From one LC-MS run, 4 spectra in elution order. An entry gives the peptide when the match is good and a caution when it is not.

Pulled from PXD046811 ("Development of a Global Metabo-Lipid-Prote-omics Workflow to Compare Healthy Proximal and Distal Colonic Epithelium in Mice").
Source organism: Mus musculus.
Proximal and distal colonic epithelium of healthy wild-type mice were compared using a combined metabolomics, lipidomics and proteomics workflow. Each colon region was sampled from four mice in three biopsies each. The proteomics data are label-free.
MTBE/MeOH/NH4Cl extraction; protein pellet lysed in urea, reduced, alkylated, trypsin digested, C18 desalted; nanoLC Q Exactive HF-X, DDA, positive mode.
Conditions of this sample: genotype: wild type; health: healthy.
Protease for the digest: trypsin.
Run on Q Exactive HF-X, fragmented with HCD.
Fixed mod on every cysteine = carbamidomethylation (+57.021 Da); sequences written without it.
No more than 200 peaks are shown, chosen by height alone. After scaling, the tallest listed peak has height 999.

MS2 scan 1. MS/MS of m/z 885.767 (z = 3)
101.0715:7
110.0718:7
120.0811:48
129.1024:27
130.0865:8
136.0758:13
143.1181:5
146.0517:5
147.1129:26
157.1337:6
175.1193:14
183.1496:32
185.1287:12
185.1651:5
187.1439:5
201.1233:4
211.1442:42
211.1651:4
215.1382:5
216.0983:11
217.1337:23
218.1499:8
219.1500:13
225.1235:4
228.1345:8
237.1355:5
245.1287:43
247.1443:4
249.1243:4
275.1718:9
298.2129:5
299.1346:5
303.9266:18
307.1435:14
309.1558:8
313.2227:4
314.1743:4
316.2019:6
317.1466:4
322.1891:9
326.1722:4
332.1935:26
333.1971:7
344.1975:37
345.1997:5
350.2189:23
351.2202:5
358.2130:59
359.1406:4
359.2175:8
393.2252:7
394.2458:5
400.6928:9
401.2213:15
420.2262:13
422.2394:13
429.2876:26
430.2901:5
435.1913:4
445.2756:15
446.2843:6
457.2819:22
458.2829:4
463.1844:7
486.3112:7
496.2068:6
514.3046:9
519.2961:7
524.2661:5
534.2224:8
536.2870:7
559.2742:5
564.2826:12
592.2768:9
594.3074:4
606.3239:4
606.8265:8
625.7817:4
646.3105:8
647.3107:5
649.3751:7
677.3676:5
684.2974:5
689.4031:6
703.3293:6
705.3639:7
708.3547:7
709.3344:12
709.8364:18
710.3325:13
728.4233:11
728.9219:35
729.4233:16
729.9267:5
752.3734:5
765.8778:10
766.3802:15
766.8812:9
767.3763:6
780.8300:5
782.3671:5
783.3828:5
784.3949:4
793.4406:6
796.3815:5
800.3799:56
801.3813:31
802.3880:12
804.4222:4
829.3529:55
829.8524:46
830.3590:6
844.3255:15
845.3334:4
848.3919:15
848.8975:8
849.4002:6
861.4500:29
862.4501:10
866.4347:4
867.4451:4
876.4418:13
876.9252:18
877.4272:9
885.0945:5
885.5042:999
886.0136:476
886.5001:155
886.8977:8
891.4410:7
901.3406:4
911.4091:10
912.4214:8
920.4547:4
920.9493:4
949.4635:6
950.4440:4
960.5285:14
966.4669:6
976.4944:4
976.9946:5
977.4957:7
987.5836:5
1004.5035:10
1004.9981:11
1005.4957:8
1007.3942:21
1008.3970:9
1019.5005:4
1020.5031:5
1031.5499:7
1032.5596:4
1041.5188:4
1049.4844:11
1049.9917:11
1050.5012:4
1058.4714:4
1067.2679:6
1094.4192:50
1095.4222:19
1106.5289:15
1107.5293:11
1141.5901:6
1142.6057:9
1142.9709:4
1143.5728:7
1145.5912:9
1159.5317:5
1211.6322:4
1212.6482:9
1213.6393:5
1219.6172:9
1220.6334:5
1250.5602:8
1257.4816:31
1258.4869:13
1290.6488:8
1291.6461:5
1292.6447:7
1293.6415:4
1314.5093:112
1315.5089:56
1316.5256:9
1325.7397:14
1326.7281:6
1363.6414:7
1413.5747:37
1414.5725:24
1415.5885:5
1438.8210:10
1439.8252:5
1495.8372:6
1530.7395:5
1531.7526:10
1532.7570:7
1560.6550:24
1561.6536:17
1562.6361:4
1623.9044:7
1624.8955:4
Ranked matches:
- HVIPM(ox)NPNTDDLFNAVGDGIVLCK	firm, 99%
Modified residues: oxidation on M5; Formula: C115H183N31O37S2; Share of listed intensity explained: 9%; Taxon: Mus musculus; Order not shown by the fragments: H1-V2, P4-M5, P7-T9, G19-I20
Fragment matches: Imm-F at 120.0811, y8 at 861.4500, y1-18 at 129.1024, y1 at 147.1129, b3 at 350.2189, b15^2 at 848.3919, y9 at 960.5285, y2 at 307.1435, y3 at 420.2262, y8 iso1 at 862.4501, y11 at 1145.5912, y1-17 at 130.0865, b15^2 iso1 at 848.8975, b11 at 1250.5602, b6 at 708.3547, y10 at 1031.5499, Imm-H at 110.0718, b12 at 1363.6414, y4 at 519.2961, y12 at 1292.6447, b15^2 iso2 at 849.4002, y6 at 689.4031, b4-18^2 at 215.1382, b2 at 237.1355, y14-17^2 at 752.3734, b3 iso1 at 351.2202, b9 at 1020.5031, y10 iso1 at 1032.5596, b5 at 594.3074, y7 at 804.4222, b11^2 at 625.7817, y12 iso1 at 1293.6415
Probably mixed in: KLGEHACPFTFEIPPNLPCSVTLQPGPEDTGK/4 at m/z 884.94, with y7 at 703.3293, b7 at 796.3815, y8 at 800.3799, y10 at 1041.5188, b13 at 1530.7395

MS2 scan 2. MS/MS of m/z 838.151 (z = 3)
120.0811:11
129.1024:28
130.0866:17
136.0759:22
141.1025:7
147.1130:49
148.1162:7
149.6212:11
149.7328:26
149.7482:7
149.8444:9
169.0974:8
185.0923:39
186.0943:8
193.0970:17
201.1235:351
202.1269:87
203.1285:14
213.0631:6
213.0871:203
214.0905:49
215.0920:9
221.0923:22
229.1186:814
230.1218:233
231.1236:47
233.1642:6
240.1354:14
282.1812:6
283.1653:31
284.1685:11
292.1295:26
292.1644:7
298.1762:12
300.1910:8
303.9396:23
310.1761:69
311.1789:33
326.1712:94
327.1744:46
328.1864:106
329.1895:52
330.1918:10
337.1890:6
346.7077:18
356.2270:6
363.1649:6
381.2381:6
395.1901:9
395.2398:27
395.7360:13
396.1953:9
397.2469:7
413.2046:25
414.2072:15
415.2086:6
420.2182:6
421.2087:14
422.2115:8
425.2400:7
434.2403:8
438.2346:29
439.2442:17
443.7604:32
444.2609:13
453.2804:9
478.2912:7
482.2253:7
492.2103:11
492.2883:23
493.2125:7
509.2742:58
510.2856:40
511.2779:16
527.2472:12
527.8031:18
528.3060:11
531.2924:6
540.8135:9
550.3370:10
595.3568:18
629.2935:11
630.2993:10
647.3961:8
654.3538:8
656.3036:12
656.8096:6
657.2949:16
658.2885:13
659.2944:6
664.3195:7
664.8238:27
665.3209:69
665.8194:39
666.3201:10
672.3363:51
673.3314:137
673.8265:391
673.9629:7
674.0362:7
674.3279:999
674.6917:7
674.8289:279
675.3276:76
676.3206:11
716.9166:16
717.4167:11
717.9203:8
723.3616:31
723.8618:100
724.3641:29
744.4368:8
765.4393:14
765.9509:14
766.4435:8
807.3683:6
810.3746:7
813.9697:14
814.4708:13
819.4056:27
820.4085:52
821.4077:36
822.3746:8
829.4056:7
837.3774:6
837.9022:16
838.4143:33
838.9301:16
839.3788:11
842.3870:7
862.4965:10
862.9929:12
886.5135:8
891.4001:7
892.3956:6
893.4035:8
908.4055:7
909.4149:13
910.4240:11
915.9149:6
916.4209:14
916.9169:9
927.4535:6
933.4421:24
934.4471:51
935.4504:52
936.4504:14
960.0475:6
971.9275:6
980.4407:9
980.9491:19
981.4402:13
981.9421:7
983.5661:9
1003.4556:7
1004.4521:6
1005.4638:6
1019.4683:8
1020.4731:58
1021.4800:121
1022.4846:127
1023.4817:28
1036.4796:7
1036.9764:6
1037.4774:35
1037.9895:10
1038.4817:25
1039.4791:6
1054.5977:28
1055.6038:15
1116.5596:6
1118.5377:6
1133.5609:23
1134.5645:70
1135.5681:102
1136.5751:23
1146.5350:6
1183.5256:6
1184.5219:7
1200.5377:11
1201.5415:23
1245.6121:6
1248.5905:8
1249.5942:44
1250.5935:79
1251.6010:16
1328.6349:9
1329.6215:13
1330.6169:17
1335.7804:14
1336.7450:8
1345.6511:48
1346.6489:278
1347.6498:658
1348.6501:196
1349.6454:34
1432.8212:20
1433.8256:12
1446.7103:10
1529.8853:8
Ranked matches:
- KAGVPAAPPPPPPPLAPPLIMENLK	good, 90%
Modified residues: none; Formula: C119H194N28O29S; Share of listed intensity explained: 6%; Taxon: Mus musculus; Order not shown by the fragments: K1-V4, P14-A16, P17-L24
Fragment matches: y1 at 147.1130, b10^2 at 443.7604, y9 at 1054.5977, y1-18 at 129.1024, b11^2 at 492.2883, y13 at 1432.8212, y9^2 at 527.8031, b7 at 595.3568, b8^2 at 346.7077, y1-17 at 130.0866, y13^2 at 716.9166, y9 iso1 at 1055.6038, y12 at 1335.7804, b3-17 at 240.1354, y14^2 at 765.4393, y15^2 at 813.9697, b10^2 iso1 at 444.2609, y15^2 iso1 at 814.4708, y13 iso1 at 1433.8256, y16^2 iso1 at 862.9929, y13^2 iso1 at 717.4167, y9^2 iso1 at 528.3060, b3-18^2 at 120.0811, y16^2 at 862.4965, b12^2 at 540.8135, b11 at 983.5661, b5 at 453.2804, b10 at 886.5135, y13^2 iso2 at 717.9203, y14 at 1529.8853, y1 iso1 at 148.1162, b4 at 356.2270
Probably mixed in: DLVPDLSNFYAQYK/2 at m/z 836.92, with b2 at 229.1186, y2 at 310.1761, b3 at 328.1864, b4 at 425.2400, y3 at 438.2346, y4 at 509.2742, y5 at 672.3363, y6 at 819.4056, y7 at 933.4421, y8 at 1020.4731, y9 at 1133.5609, y10 at 1248.5905, y11 at 1345.6511

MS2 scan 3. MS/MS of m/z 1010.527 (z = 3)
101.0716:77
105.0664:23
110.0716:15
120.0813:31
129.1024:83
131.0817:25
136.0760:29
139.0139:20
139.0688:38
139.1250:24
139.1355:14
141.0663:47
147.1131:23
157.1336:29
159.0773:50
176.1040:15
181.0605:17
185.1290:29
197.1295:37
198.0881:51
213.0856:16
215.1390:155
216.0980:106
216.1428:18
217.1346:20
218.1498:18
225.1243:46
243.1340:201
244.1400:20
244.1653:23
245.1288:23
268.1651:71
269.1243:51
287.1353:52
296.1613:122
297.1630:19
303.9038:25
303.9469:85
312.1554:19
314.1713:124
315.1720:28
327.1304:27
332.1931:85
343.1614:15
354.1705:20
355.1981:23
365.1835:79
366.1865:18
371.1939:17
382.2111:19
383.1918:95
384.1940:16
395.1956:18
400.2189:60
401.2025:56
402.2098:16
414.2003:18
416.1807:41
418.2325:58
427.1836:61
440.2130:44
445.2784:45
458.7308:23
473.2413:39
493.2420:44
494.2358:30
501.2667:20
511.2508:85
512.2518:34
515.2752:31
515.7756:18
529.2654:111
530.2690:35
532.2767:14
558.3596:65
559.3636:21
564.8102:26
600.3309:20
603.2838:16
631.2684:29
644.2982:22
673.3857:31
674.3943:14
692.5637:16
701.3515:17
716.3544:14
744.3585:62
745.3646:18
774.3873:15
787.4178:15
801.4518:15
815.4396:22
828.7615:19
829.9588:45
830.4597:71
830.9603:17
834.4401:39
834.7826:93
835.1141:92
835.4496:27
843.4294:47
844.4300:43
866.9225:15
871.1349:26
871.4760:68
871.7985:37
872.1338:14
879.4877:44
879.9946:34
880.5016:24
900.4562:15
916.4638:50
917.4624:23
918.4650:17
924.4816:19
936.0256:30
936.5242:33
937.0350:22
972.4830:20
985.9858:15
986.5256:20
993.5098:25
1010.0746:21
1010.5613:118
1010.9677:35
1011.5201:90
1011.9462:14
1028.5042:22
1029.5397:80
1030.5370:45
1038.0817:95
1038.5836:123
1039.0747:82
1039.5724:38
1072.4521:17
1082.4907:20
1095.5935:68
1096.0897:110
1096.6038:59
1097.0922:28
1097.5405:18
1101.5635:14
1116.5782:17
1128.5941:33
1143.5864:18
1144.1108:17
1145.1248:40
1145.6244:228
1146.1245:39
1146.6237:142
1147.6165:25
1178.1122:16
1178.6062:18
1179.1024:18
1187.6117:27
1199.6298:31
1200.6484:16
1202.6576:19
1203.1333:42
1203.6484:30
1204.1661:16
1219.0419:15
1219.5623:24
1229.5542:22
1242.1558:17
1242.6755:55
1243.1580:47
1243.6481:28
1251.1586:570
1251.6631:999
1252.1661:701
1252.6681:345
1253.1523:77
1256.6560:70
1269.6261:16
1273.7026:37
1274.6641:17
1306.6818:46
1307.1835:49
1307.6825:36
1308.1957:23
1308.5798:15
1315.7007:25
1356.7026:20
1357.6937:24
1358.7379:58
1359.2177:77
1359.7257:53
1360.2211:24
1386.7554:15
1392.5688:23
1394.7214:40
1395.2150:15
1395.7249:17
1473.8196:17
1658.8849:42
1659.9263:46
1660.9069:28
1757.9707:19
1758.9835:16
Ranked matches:
- ELASQPDVDGFLVGGASLKPEFVDIINAK	good, 90%
Modified residues: none; Formula: C137H217N33O44; Share of listed intensity explained: 63%; Taxon: Mus musculus; Order not shown by the fragments: E1-L2, G10-F11, G15-A16, S17-L18, P20-V23
Fragment matches: y24^2 iso1 at 1251.6631, y24^2 iso2 at 1252.1661, y24^2 at 1251.1586, y24^2 iso3 at 1252.6681, y10 at 1145.6244, b2 at 243.1340, a2 at 215.1390, y10 iso1 at 1146.6237, b3 at 314.1713, y20^2 iso1 at 1038.5836, b3-18 at 296.1613, b5 at 529.2654, y21^2 iso1 at 1096.0897, int. SQ at 216.0980, b4-18 at 383.1918, y20^2 at 1038.0817, b5-18 at 511.2508, y3 at 332.1931, y1-18 at 129.1024, Imm-Q at 101.0716, y16^2 iso1 at 830.4597, y21^2 at 1095.5935, y5 at 558.3596, int. PDVD at 427.1836, int. LASQ at 400.2189, b4 at 401.2025, int. ASQ at 287.1353, int. ASQ-18 at 269.1243, int. SQ-18 at 198.0881, int. AS at 159.0773, y25-17^2 iso1 at 1307.1835, int. AS-18 at 141.0663, y25-17^2 at 1306.6818, b2-18 at 225.1243, y4 at 445.2784, y16^2 at 829.9588, int. QPDV at 440.2130, y17^2 at 879.4877, y16 at 1658.8849, y22^2 at 1145.1248, int. PEFV at 473.2413, y11 at 1273.7026, y25-17^2 iso2 at 1307.6825, b5 iso1 at 530.2690, y17^2 iso1 at 879.9946, b5-18 iso1 at 512.2518, y10-17 at 1128.5941, y18^2 iso1 at 936.5242, Imm-F at 120.0813, y6 at 673.3857, y18^2 at 936.0256, int. PDVDGF at 631.2684, int. LA-28 at 157.1336, int. LA at 185.1290, b3 iso1 at 315.1720, y10-17^2 at 564.8102, int. AS-28 at 131.0817, y17^2 iso2 at 880.5016, y1 at 147.1131, int. KPE at 355.1981, y5 iso1 at 559.3636, b2 iso1 at 244.1400, a5 at 501.2667, y17 at 1757.9707, int. PDV at 312.1554, b3-18 iso1 at 297.1630, y23^2 at 1202.6576, y2 at 218.1498, a2 iso1 at 216.1428, y13 at 1473.8196, y24-18^2 at 1242.1558, y16^2 iso2 at 830.9603, int. PEFVDI at 701.3515, b4-18 iso1 at 384.1940, b4 iso1 at 402.2098, y17 iso1 at 1758.9835, int. PD at 213.0856, y15^2 at 801.4518, y6 iso1 at 674.3943
Probably mixed in: AAICSGKVEIVAINDPFIDLNYM(ox)VYM(ox)FQYDSTHGK/4 at m/z 1011.24, with y6 at 644.2982, b8 at 787.4178, b10 at 1029.5397, y9 at 1082.4907

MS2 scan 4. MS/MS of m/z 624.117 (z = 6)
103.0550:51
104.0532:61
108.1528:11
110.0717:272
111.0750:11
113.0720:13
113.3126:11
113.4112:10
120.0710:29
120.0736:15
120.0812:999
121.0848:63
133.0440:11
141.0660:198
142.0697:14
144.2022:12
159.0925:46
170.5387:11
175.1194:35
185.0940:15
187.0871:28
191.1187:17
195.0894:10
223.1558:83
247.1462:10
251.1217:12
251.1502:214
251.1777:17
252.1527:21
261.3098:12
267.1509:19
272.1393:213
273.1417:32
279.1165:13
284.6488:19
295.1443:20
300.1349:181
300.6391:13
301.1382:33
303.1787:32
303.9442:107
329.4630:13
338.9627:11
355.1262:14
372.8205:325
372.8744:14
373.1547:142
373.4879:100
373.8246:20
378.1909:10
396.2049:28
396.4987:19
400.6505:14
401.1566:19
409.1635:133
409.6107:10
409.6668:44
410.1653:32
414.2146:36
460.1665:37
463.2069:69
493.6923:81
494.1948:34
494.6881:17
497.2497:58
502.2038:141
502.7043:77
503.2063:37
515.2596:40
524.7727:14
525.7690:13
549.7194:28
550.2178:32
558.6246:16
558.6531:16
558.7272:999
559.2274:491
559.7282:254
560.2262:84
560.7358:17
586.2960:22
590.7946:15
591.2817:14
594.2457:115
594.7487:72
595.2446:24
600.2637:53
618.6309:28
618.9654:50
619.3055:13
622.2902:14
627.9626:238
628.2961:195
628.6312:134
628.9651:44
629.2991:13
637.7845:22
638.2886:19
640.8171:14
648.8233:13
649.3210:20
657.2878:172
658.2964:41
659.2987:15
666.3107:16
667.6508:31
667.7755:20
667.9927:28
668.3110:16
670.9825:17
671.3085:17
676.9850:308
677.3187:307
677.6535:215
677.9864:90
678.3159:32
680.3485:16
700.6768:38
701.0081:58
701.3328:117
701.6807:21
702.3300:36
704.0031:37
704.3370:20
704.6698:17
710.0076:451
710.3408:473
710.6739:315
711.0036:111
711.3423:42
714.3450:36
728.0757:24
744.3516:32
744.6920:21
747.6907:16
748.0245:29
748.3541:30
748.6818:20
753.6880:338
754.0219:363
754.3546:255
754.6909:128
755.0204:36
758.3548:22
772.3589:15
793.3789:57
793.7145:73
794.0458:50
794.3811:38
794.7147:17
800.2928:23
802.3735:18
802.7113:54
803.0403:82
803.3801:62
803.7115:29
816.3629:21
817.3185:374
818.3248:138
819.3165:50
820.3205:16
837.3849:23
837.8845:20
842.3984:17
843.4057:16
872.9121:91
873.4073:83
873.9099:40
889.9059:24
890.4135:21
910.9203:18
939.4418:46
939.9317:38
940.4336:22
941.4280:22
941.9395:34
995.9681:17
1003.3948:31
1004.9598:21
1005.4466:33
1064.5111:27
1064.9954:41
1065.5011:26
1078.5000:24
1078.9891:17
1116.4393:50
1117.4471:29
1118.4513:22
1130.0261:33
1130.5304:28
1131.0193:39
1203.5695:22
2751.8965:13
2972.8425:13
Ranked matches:
- HLYTADMFTHGIQSAAHFVMFFAP(ox)WCGHCQR	fair, 70%
- HLYTADMFTHGIQSAAHFVMFFAPW(ox)CGHCQR	speculative, 30%
Taxon: Mus musculus
Fragment matches for the leading candidate: Imm-F at 120.0812, y8^2 at 558.7272, y8^2 iso1 at 559.2274, b19^3 iso1 at 710.3408, b19^3 at 710.0076, y6 at 817.3185, b20^3 iso1 at 754.0219, b20^3 at 753.6880, y8^3 at 372.8205, b19^3 iso2 at 710.6739, b18^3 at 676.9850, b18^3 iso1 at 677.3187, Imm-H at 110.0717, b20^3 iso2 at 754.3546, y8^2 iso2 at 559.7282, b17^3 at 627.9626, b18^3 iso2 at 677.6535, b2 at 251.1502, int. P(ox)W-28 at 272.1393, b17^3 iso1 at 628.2961, int. P(ox)W at 300.1349, y5 at 657.2878, y8^3 iso1 at 373.1547, y7^2 at 502.2038, y6 iso1 at 818.3248, b17^3 iso2 at 628.6312, y6^2 at 409.1635, b20^3 iso3 at 754.6909, b6 at 701.3328, y9^2 at 594.2457, b19^3 iso3 at 711.0036, y8^3 iso2 at 373.4879, b16^2 at 872.9121, b18^3 iso3 at 677.9864, y8^2 iso3 at 560.2262, a2 at 223.1558, b16^2 iso1 at 873.4073, b21^3 iso1 at 803.0403, y7-17^2 at 493.6923, y7^2 iso1 at 502.7043, y9^2 iso1 at 594.7487, y3 at 463.2069, Imm-F iso1 at 121.0848, b21^3 iso2 at 803.3801, Imm-M at 104.0532, b4-18 at 497.2497, b21^3 at 802.7113, y4 at 600.2637, y8 at 1116.4393, Imm-W at 159.0925, y6^2 iso1 at 409.6668, b17^3 iso3 at 628.9651, y5 iso1 at 658.2964, b16^2 iso2 at 873.9099, b4 at 515.2596, y7^2 iso2 at 503.2063, int. P(ox)WC at 460.1665, b6 iso1 at 702.3300, b3 at 414.2146, y1 at 175.1194, y7-17^2 iso1 at 494.1948, int. P(ox)W iso1 at 301.1382, b20^2 at 1130.0261, int. P(ox)W-28 iso1 at 273.1417, y8-17^2 at 550.2178, y2 at 303.1787, y6^2 iso2 at 410.1653, y7 at 1003.3948, b21^3 iso3 at 803.7115, y8 iso1 at 1117.4471, b20^2 iso1 at 1130.5304, b3-18 at 396.2049, b19^2 at 1064.5111, y9^2 iso2 at 595.2446, b15^2 at 837.3849, y6-17 at 800.2928, b21^2 at 1203.5695, y8 iso2 at 1118.4513, b13^2 at 758.3548, b11^2 at 637.7845, b5 at 586.2960, b2 iso1 at 252.1527, y8^3 iso3 at 373.8246, y10^2 at 667.7755, b15^2 iso1 at 837.8845, int. FF at 295.1443, b11^2 iso1 at 638.2886, b5-18^2 at 284.6488, int. FF-28 at 267.1509, y9^3 at 396.4987, y5 iso2 at 659.2987, int. AP(ox) at 185.0940, y6-17^2 at 400.6505, int. MF at 279.1165, int. MF-28 at 251.1217, Imm-H iso1 at 111.0750, Imm-C(cam) at 133.0440, int. FV at 247.1462, int. HG at 195.0894